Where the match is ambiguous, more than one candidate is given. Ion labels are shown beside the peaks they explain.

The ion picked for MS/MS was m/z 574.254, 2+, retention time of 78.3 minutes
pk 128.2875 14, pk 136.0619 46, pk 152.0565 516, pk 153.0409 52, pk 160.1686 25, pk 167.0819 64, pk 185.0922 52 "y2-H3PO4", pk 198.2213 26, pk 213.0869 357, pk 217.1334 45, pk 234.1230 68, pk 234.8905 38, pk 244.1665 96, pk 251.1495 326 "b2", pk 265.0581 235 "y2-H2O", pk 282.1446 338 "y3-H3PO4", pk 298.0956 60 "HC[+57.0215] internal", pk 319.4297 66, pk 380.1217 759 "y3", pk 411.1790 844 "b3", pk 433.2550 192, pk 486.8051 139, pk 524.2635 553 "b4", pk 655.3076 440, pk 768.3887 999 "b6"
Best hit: LHC[+57.0215]LPFPS[+79.9663]P
Confidence: 0.99
Modified residues: carbamidomethylation on C3 and phosphorylation on S8 | Chemical formula: C50H75N12O15PS | Matched intensity: 66% | Bonds covered: 4 of 8 | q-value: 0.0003 | Source protein: Melanoregulin (Mreg, Q6NVG5) | Residues: 206-214 | Species: Mus musculus | Measured neutral mass: 1146.493 Da | Order not shown by the fragments: L1-H2, P5-F6, P7-P9

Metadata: Sample from Mus musculus. Sample conditions: extract: TiO2 phosphopeptide enrichment. Digestion: trypsin. The peptides were measured on Q Exactive Plus.